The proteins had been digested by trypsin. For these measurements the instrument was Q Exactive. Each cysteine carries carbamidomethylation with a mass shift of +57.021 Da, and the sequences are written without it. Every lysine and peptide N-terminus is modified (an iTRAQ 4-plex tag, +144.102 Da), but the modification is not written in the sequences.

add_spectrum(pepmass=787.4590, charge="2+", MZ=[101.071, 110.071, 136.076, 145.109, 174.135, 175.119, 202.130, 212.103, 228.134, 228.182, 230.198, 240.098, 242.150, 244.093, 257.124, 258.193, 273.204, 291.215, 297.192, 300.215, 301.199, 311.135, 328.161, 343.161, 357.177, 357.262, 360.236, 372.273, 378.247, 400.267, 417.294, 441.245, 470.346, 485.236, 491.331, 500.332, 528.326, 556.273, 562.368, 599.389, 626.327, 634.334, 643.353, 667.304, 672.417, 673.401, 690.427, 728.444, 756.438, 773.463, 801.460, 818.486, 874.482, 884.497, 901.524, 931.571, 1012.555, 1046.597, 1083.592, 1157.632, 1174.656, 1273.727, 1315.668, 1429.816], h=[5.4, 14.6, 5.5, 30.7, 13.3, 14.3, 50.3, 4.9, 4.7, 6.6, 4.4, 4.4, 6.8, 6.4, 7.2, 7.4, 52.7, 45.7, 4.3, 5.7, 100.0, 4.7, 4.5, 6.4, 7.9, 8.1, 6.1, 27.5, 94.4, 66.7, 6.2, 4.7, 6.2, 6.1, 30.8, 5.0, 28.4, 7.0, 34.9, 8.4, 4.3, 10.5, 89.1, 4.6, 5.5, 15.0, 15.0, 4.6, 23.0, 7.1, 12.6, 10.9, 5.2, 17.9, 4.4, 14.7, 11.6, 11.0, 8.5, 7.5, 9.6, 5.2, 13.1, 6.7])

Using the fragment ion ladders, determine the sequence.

Precursor: m/z 787.4590; charge: 2+; neutral mass: 1572.903 Da.

From the C-terminus, the y series, with water plus one proton (19.018) as its origin:
y1 291.215: +272.197 = K(+144.10)
y2 378.247: +87.032 = S
y3 491.331: +113.084 = L/I
y4 562.368: +71.037 = A
y5 690.427: +128.059 = Q
y6 818.486: +128.059 = Q
y7 931.571: +113.085 = L/I
y8 1046.597: +115.026 = D
y9 1174.656: +128.059 = Q
y10 1273.727: +99.071 = V
From the end of the y ladder to the whole peptide (MH+): 300.18 = a gap, perhaps R, or G + V, after taking off the terminal +144.10

b ladder (N-terminus first), start = proton (1.007):
b1 202.130: +201.123 = G with the terminal +144.10
b2 301.199: +99.069 = V
b3 400.267: +99.068 = V
b4 528.326: +128.059 = Q
b5 643.353: +115.027 = D
b6 756.438: +113.085 = L/I
b7 884.497: +128.059 = Q
b8 1012.555: +128.058 = Q
b9 1083.592: +71.037 = A
The whole peptide (MH+ - H2O) lies 472.31 above the last b ion, matching a gap that this step does not resolve

The matched sequence, GVVQDLQQAISK, has a theoretical mass of 1572.908 Da. These steps cannot tell L from I.

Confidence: 0.99
Peak labels:
- 291.215: y1
- 378.247: y2
- 491.331: y3
- 562.368: y4
- 690.427: y5
- 818.486: y6
- 931.571: y7
- 1046.597: y8
- 1174.656: y9
- 1273.727: y10
- 202.130: b1
- 301.199: b2
- 400.267: b3
- 528.326: b4
- 643.353: b5
- 756.438: b6
- 884.497: b7
- 1012.555: b8
- 1083.592: b9
- 360.236: y2-H2O
- 672.417: y5-H2O
- 673.401: y5-NH3
- 801.460: y6-NH3
- 1157.632: y9-NH3
- 626.327: b5-NH3
- 174.135: a1
- 273.204: a2
- 372.273: a3
- 500.332: a4
- 728.444: a6
- 228.134: internal VQ
- 242.150: internal LQ
- 244.093: internal QD
- 257.124: internal QQ
- 328.161: internal QQA
- 343.161: internal VQD
- 357.177: internal QDL
- 441.245: internal LQQA
- 485.236: internal QDLQ
- 101.071: Q immonium
- 145.109: cleaved tag